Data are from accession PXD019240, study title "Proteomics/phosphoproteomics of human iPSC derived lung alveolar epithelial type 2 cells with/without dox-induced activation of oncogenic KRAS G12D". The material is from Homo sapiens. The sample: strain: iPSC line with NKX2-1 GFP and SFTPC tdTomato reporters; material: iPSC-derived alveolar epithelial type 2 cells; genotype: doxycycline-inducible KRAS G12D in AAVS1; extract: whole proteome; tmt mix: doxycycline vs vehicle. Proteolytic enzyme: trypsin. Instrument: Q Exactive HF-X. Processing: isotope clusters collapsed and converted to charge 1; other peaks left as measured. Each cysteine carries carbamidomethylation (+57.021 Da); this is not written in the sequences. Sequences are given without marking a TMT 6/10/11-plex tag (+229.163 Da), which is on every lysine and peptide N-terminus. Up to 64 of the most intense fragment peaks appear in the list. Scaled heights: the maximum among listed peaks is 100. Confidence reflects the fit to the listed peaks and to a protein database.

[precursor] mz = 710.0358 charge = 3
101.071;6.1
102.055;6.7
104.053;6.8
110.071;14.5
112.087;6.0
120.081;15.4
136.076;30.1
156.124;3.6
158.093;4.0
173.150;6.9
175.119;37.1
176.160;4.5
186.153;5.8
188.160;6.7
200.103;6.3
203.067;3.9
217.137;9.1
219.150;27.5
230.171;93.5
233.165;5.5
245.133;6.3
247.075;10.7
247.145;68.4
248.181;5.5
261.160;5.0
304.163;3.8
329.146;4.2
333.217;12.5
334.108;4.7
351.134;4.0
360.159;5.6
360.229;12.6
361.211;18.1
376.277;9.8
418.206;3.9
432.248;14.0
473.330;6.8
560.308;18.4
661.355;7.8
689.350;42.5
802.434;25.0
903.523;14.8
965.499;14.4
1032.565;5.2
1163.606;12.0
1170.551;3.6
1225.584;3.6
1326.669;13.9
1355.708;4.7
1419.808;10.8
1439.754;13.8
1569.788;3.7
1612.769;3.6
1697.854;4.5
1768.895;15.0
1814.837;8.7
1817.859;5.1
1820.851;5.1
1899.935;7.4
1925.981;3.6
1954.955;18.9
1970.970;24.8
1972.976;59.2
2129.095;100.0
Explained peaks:
y1: 175.12
y2: 304.16
y3: 418.21
y5: 903.52
y6: 1032.57
y7: 1163.61
y8: 1326.67
y9: 1439.75
b1: 361.21
b2: 432.25
b3: 560.31
b4: 689.35
b5: 802.43
b6: 965.50
b8: 1225.58
y1-NH3: 158.09
a1: 333.22
a4: 661.36
int. AQE: 329.15
Imm-Q: 101.07
Imm-E: 102.06
Imm-M: 104.05
Imm-R-NH3: 112.09
Imm-Y: 136.08
intact tag: 230.17
Possible identities:
- MAQELYMEQKNER, probability 99%
Mods: only the fixed ones | Precursor error: -0.1 ppm | Cleavages seen: 11 of 12 | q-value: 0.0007 | Source protein: Eukaryotic translation initiation factor 3 subunit B (EIF3B, P55884) | Species: Homo sapiens | Measured neutral mass: 2127.086 Da